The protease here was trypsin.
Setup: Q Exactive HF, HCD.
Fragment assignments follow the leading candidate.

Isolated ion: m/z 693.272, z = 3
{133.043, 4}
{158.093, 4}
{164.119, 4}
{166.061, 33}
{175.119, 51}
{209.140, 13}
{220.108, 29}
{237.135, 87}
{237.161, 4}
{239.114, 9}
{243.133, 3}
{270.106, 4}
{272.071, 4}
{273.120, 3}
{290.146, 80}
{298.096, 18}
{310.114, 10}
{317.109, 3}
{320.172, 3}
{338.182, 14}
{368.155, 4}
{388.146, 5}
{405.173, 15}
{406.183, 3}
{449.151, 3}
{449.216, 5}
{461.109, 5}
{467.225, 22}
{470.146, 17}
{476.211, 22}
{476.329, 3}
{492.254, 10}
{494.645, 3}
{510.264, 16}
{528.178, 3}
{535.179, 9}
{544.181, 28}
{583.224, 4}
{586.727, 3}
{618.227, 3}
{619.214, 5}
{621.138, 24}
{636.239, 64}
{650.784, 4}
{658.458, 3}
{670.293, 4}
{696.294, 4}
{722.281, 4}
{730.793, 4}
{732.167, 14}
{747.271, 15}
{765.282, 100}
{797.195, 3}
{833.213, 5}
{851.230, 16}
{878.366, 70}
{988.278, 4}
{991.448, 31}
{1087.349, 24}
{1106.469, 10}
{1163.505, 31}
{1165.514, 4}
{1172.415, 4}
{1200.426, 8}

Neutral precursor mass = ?
2076.794 Da, obtained as 3 × (m/z − 1.00728).

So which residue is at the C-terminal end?
Arginine, R.

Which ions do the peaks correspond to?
{"y1 +R": 175.119, "y2 +D": 290.146, "y3 +D": 405.173, "y4 +A": 476.211, "y5 +C[+57.0215]": 636.239, "y6 +E": 765.282, "y7 +L": 878.366, "y8 +L": 991.448, "y9 +D": 1106.469, "y10 +G": 1163.505, "y11++ +H": 650.784, "y12++ +C[+57.0215]": 730.793, "b2 +VH": 237.135, "b3 +T": 338.182, "b4 +E": 467.225, "b9": 1087.349, "b9++": 544.181, "y1-NH3": 158.093, "y2-NH3": 273.120, "y3-NH3": 388.146, "y5-NH3": 619.214, "y5-NH3++": 310.114, "y6-H2O": 747.271, "y12-NH3++": 722.281, "b3-H2O": 320.172, "b4-H2O": 449.216, "b7-H2O++": 449.151, "b9-H2O++": 535.179, "a2": 209.140, "int HT": 239.114, "int LE": 243.133, "int C[+57.0215]H": 298.096, "int HTE": 368.155, "int C[+57.0215]HGD": 470.146, "C(cam) immonium": 133.043}

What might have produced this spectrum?
VHTEC[+47.9847]C[+57.0215]HGDLLEC[+57.0215]ADDR - 0.90